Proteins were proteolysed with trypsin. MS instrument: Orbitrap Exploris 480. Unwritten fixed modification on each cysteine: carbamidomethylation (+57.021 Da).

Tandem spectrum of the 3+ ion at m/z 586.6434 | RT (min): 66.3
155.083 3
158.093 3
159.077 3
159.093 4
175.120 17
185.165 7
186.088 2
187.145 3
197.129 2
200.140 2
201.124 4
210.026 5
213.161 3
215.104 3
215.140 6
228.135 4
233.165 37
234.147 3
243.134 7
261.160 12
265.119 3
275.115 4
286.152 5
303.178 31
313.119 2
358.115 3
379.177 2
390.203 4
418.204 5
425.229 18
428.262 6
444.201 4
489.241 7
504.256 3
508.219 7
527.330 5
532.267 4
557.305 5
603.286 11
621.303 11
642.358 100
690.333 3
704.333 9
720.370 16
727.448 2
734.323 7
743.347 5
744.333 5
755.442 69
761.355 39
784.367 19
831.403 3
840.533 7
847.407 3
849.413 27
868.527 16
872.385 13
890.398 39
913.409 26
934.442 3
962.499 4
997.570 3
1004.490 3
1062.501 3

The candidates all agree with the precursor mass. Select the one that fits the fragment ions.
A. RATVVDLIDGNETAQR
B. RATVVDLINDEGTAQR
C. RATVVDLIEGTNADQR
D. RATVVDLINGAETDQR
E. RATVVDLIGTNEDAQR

The answer is C.

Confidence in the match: 0.99
Annotated peaks: 642.358 = b6; 755.442 = b7; 761.355 = y7; 890.398 = y8; 303.178 = y2; 175.120 = y1; 868.527 = b8; 872.385 = y8-18; 603.286 = y5; 704.333 = y6; 489.241 = y4; 840.533 = a8; 243.134 = IE internal; 215.140 = IE-28 internal; 428.262 = b4; 743.347 = y7-18; 286.152 = y2-17; 418.204 = y3; 527.330 = b5; 744.333 = y7-17; 201.124 = TV internal; 215.104 = VD internal; 158.093 = y1-17; 159.077 = GT internal; 997.570 = b9; 727.448 = a7; 186.088 = NA internal
Likely also present: FLEYLEM[+15.9949]GR, charge 2, m/z 587.28; its peaks: 261.160 = b2; 379.177 = y3; 390.203 = b3; 508.219 = y4; 621.303 = y5; 784.367 = y6; 913.409 = y7